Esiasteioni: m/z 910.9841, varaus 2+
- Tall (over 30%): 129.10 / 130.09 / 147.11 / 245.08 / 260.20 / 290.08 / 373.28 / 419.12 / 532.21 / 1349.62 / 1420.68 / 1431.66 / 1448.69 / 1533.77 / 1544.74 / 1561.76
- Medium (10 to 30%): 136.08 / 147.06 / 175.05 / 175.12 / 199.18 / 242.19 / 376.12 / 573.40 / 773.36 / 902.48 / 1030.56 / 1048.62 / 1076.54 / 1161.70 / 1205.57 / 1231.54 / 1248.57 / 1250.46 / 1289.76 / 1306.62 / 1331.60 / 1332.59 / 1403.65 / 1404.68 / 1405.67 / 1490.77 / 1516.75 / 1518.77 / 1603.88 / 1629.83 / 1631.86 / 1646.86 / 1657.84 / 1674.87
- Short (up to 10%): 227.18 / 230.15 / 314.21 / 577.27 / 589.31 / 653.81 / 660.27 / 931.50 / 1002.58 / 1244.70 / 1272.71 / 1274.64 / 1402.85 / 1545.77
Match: [Carbamyl]-MDELQLFRGDTVLLK [99%]
PTMs: carbamylation on the N-terminus
Calculated mass: 1819.9502 Da
Precursor error: +1.9 ppm
Explained intensity: 73%
Cleavages seen: 11 of 14
From protein: Transitional endoplasmic reticulum ATPase (VCP, P55072)
Order not fixed by the main ion series: F7-D10
Peak labels: y1+ = 147.11 | y2+ = 260.20 | b11+ = 1349.62 | b3+ = 419.12 | y1-H2O+ = 129.10 | b2+ = 290.08 | b12+ = 1448.69 | b13+ = 1561.76 | a13+ = 1533.77 | y1-NH3+ = 130.09 | a12+ = 1420.68 | y3+ = 373.28 | b13-NH3+ = 1544.74 | int DE = 245.08 | b4+ = 532.21 | b12-NH3+ = 1431.66 | b11-H2O+ = 1331.60 | b10+ = 1248.57 | b10-NH3+ = 1231.54 | y11+ = 1289.76 | y10+ = 1161.70 | y9+ = 1048.62 | b11-NH3+ = 1332.59 | b1+ = 175.05 | y5+ = 573.40 | b6+ = 773.36 | int LL-CO = 199.18 | y2-H2O+ = 242.19 | a1+ = 147.06 | b14-NH3+ = 1657.84 | b5+ = 660.27 | y12+ = 1402.85 | int TVL = 314.21 | int LL = 227.18

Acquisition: The sample material stems from Homo sapiens. Conditions of this sample: clinical group: histologically normal; time: fetal; material: ovary; extract: basic reversed-phase peptide fractionation; method: basic reversed-phase fractionation, LTQ Orbitrap Elite; fraction: 13. Peptides were produced with trypsin as the protease. Precursor fragmentation: HCD.